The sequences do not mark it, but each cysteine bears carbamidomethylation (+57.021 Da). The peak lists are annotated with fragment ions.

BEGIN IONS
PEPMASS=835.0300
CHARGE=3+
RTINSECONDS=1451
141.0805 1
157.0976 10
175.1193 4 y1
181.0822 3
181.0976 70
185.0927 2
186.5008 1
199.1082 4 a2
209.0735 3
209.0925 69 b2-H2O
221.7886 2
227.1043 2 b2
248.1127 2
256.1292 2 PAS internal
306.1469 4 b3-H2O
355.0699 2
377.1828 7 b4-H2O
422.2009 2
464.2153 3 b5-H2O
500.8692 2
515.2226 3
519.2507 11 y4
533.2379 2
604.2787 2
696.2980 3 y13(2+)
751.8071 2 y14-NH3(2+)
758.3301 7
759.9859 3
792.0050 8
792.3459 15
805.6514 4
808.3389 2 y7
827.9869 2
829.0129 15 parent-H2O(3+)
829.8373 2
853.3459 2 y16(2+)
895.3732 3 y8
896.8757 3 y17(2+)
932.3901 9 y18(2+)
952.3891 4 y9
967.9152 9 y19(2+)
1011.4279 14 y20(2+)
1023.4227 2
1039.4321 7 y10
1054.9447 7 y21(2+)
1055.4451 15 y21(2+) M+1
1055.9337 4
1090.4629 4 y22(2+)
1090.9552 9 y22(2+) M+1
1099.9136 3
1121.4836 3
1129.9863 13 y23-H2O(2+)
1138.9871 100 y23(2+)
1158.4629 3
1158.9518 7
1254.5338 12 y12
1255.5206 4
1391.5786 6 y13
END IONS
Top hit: [Acetyl]-SPPASSAASADQHSQSGSSSDNTER
Reliability: confident, 99%
Molecular formula: C96H151N33O46
Error: +7.6 ppm
Matched intensity: 66%
Bonds covered: 16 of 24
Neutral mass: 2502.068 Da
Residues the ladder does not order: S1-P2, A10-Q12, S14-Q15, S19-D21, N22-E24

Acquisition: The sample was taken from Homo sapiens. The protease used was trypsin. Precursor fragmentation: HCD.